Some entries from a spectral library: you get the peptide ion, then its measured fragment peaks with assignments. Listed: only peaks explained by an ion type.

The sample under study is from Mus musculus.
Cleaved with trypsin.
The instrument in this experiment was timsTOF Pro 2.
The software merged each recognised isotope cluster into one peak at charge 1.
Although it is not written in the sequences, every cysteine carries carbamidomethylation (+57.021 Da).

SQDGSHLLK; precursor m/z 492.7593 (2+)
260.194,2 [y2]
282.118,2 [int(GSH)]
314.097,4 [b3-17]
331.121,5 [b3]
373.279,6 [y3]
395.202,6 [int(GSHL)]
440.237,4 [y8-18^2]
483.749,4 [precursor-18^2]
510.339,5 [y4]
594.231,3 [b6-18]
612.243,4 [b6]
654.391,33 [y6]
707.306,3 [b7-18]
708.291,2 [b7-17]
725.324,7 [b7]
751.403,23 [y7-18]
769.418,100 [y7]
810.403,3 [a8]
838.407,12 [b8]
880.455,22 [y8-17]
897.468,3 [y8]
984.508,38 [precursor]
Conf.: very strong, 99%

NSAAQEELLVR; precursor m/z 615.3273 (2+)
273.117,18 [b3]
344.155,14 [b4]
387.270,9 [y3]
472.215,6 [b5]
500.353,12 [y4]
629.395,20 [y5]
758.438,56 [y6]
869.474,8 [y7-17]
886.494,100 [y7]
940.507,10 [y8-17]
957.535,72 [y8]
1028.571,37 [y9]
1229.645,24 [precursor]
Conf.: very strong, 99%

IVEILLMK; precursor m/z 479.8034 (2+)
215.138,2 [int(EI-28)]
243.132,1 [int(EI)]
278.151,5 [y2]
338.206,3 [int(EIL-18)]
342.201,6 [b3]
356.215,11 [int(EIL)]
391.236,8 [y3]
423.261,1 [y7^2]
455.284,6 [b4]
469.301,8 [int(EILL)]
471.295,1 [precursor-17^2]
504.319,17 [y4]
540.372,2 [a5]
568.371,5 [b5]
617.404,17 [y5]
728.437,10 [y6-18]
746.447,100 [y6]
845.515,42 [y7]
Conf.: very strong, 99%